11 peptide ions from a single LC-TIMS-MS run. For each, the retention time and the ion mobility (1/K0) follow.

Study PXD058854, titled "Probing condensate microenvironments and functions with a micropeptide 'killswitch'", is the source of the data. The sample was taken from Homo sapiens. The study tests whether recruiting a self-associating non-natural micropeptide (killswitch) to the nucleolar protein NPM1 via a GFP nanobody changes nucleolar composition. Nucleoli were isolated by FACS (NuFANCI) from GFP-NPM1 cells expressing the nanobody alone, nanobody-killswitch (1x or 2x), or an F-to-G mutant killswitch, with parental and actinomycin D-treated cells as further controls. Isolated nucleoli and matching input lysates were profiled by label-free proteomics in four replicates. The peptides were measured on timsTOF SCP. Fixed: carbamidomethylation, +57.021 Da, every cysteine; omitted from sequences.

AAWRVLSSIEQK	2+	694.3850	34.1	1.024
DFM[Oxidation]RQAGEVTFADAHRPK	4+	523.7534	29.3	0.764
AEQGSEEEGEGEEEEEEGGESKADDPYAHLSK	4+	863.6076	20.1	1.045
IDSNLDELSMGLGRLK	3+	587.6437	43.8	0.887
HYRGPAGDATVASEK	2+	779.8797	12.4	1.009
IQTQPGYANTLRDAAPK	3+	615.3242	25.4	0.926
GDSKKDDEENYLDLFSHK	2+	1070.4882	34.7	1.204
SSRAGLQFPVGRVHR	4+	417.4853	22.6	0.765
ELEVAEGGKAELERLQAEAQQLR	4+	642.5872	44.8	0.901
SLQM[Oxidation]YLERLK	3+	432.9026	38.0	0.720
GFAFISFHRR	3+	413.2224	33.2	0.713